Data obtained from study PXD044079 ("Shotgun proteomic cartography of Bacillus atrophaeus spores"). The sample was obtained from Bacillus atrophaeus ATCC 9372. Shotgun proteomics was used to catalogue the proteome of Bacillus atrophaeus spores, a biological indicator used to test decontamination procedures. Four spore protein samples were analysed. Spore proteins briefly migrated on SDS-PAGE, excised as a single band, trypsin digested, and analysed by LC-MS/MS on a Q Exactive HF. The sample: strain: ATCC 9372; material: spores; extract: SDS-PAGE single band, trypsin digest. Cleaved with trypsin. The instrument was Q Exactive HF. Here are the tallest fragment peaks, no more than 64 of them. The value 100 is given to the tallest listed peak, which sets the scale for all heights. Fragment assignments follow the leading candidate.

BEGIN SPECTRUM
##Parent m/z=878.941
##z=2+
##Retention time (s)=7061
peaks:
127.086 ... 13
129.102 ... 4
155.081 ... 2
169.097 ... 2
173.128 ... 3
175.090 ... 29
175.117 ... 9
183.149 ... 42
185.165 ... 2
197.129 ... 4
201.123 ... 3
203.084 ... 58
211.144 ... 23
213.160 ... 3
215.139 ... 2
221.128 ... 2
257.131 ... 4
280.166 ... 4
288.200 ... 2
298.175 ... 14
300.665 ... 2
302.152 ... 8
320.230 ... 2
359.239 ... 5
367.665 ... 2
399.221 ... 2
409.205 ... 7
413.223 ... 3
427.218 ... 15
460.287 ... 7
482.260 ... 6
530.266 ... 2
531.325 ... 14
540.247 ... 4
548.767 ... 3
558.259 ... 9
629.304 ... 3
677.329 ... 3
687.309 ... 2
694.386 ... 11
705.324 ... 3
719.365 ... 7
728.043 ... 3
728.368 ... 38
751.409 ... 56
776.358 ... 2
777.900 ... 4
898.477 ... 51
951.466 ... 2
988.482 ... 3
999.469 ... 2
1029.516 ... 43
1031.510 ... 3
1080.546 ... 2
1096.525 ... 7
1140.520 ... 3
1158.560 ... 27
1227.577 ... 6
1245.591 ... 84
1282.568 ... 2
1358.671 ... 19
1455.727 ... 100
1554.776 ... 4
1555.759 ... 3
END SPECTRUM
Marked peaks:
175.117,y1 +R
288.200,y2 +L
359.239,y3 +A
460.287,y4 +T
531.325,y5 +A
694.386,y6 +Y
751.409,y7 +G
898.477,y8 +F
1029.516,y9 +M
1158.560,y10 +E
1245.591,y11 +S
1358.671,y12 +L
1455.727,y13 +P
777.900,y14++ +V
203.084,b2 +AM
302.152,b3 +V
728.368,b7
1227.577,y11-H2O
719.365,y13-H2O++
175.090,a2
173.128,int. LS-CO
183.149,int. PL-CO
197.129,int. VP
201.123,int. LS
211.144,int. PL
280.166,int. PLS-H2O
298.175,int. PLS
427.218,int. PLSE
558.259,int. PLSEM
705.324,int. PLSEMF
Hits:
#1 AMVPLSEMFGYATALR - high, 99%
Calculated monoisotopic mass: 1755.8688 Da
Share of listed intensity explained: 86%
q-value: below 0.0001
Protein: Elongation factor G (fusA, A0ABN3ZF15)
Residues: 643-658
Species: Bacillus atrophaeus
Observed mass: 1755.867 Da
Order not fixed by the main ion series: A1-M2